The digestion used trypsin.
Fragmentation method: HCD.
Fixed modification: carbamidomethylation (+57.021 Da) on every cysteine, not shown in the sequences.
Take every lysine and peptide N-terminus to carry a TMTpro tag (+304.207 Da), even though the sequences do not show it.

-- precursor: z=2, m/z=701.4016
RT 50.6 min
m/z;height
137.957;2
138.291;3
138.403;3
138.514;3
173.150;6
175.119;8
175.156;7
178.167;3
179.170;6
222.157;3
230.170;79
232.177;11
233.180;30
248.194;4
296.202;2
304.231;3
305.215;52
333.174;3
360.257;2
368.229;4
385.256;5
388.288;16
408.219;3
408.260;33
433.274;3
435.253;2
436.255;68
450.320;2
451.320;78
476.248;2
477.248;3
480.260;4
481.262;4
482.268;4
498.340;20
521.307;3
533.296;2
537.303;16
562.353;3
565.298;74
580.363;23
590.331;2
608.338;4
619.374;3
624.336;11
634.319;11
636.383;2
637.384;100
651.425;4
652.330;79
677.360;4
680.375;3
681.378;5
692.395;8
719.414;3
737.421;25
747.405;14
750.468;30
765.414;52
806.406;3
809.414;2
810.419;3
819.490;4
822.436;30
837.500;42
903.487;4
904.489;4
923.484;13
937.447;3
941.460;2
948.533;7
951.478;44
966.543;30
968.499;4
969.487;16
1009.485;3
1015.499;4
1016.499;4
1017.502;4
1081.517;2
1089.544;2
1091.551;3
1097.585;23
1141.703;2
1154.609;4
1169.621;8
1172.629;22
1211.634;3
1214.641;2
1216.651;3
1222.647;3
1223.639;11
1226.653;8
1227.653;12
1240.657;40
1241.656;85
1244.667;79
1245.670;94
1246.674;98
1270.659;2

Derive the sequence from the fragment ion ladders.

Neutral mass 1400.789 Da (precursor m/z 701.4016, 2+).

y ladder (C-terminus first), start = water + proton (19.018):
y1 451.320: +432.302 = K(+304.21)
y2 580.363: +129.043 = E
y3 637.384: +57.021 = G
y4 750.468: +113.084 = L/I
y5 837.500: +87.032 = S
y6 966.543: +129.043 = E
Between the last y ion and the whole peptide (MH+): 435.25 = M with the terminal +304.21

Beginning at a proton (1.007), read the b ions from the N-terminus:
b1 436.255: +435.248 = M with the terminal +304.21
b2 565.298: +129.043 = E
b3 652.330: +87.032 = S
b4 765.414: +113.084 = L/I
b5 822.436: +57.022 = G
b6 951.478: +129.042 = E
Remaining mass between the last b ion and MH+ - H2O: 432.31 = K(+304.21)

Match: MESLGEK, calculated mass 1400.783 Da. Caveat: nothing in these steps tells L from I.

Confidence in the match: very strong, 99%
Peak labels: 305.215 intact tag, 408.260 a1, 436.255 b1, 451.320 y1, 537.303 a2, 562.353 y2-H2O, 565.298 b2, 580.363 y2, 619.374 y3-H2O, 624.336 a3, 634.319 b3-H2O, 637.384 y3, 652.330 b3, 692.395 parent-H2O^2+, 737.421 a4, 747.405 b4-H2O, 750.468 y4, 765.414 b4, 819.490 y5-H2O, 822.436 b5, 837.500 y5, 923.484 a6, 948.533 y6-H2O, 951.478 b6, 966.543 y6